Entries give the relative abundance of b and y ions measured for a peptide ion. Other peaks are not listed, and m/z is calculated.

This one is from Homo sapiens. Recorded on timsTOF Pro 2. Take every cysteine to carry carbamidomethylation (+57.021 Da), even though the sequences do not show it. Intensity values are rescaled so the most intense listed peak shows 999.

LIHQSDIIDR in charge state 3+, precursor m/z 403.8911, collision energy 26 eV
290.146	368	y2
347.680	999	b6(2+)
403.230	461	y3
492.249	526	y8(2+)
492.293	529	b4
516.314	485	y4
518.277	332	b9(2+)
579.325	311	b5
631.341	314	y5
694.352	236	b6
718.373	359	y6
807.436	320	b7

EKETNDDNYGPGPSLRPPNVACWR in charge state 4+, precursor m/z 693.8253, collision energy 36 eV
403.192	368	y6(2+)
473.691	408	b8(2+)
592.266	693	y4
634.838	516	y10(2+)
691.334	390	y5
717.305	299	b6
726.880	588	y12(2+)
755.391	999	y13(2+)
803.917	681	y14(2+)
832.332	552	b7
832.428	927	y15(2+)
902.430	447	y7
913.960	580	y16(2+)
946.375	476	b8
970.981	761	y17(2+)
999.483	746	y8
1109.438	249	b9
1166.460	123	b10

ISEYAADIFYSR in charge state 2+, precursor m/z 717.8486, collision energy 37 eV
425.214	436	y3
564.266	421	b5
572.283	602	y4
635.304	279	b6
685.367	999	y5
800.394	627	y6
871.431	617	y7
942.468	813	y8
1010.483	220	b9
1105.531	338	y9
1234.574	495	y10
1321.606	632	y11

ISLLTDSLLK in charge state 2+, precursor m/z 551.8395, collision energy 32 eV
260.197	191	y2
314.207	278	b3
373.281	242	y3
427.292	155	b4
460.313	150	y4
528.339	208	b5
575.340	470	y5
643.366	176	b6
676.388	999	y6
730.398	103	b7
789.472	529	y7
843.482	96	b8
902.556	378	y8
956.566	59	b9
989.588	262	y9

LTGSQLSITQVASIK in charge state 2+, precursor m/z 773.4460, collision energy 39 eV
272.160	313	b3
347.229	138	y3
359.193	340	b4
418.266	520	y4
487.251	418	b5
517.334	322	y5
600.335	430	b6
645.393	349	y6
687.367	394	b7
746.441	999	y7
800.451	400	b8
859.525	834	y8
901.499	379	b9
946.557	725	y9
1029.557	211	b10
1059.641	424	y10
1128.626	382	b11
1199.663	470	b12
1274.731	490	y12
1331.753	301	y13
1432.801	165	y14

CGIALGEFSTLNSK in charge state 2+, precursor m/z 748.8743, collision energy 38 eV
218.059	520	b2
234.145	440	y2
331.143	869	b3
402.181	999	b4
461.272	368	y4
515.265	149	b5
572.286	352	b6
649.352	42	y6
701.329	352	b7
796.420	452	y7
848.397	356	b8
982.484	410	y9
1095.568	410	y10
1166.605	459	y11
1279.689	394	y12

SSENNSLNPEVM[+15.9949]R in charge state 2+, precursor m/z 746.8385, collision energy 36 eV
304.114	999	b3
421.223	297	y3
532.200	691	b5
619.232	326	b6
647.318	543	y5
732.316	369	b7
761.361	355	y6
846.359	558	b8
874.445	481	y7
1075.520	185	y9

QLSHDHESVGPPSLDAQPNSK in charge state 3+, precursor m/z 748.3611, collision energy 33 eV
445.241	323	y4
517.239	689	b9(2+)
545.749	420	b10(2+)
577.296	999	y11(2+)
581.268	976	b5
594.276	360	b11(2+)
605.807	107	y12(2+)
644.336	313	y6
718.327	153	b6
759.363	283	y7
847.369	273	b7
959.479	533	y9
1033.470	290	b9
1210.606	346	y12

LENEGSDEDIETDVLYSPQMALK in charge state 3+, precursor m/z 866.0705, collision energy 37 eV
260.197	646	y2
344.197	869	y6(2+)
486.219	999	b4
525.786	827	y9(2+)
575.320	762	y10(2+)
590.333	530	y5
630.273	655	b6
687.386	562	y6
745.300	581	b7
774.418	655	y7
874.342	116	b8
937.481	646	y8
989.369	674	b9
1050.565	576	y9
1102.453	534	b10
1149.634	534	y10
1231.496	381	b11
1447.571	502	b13
1494.751	177	y13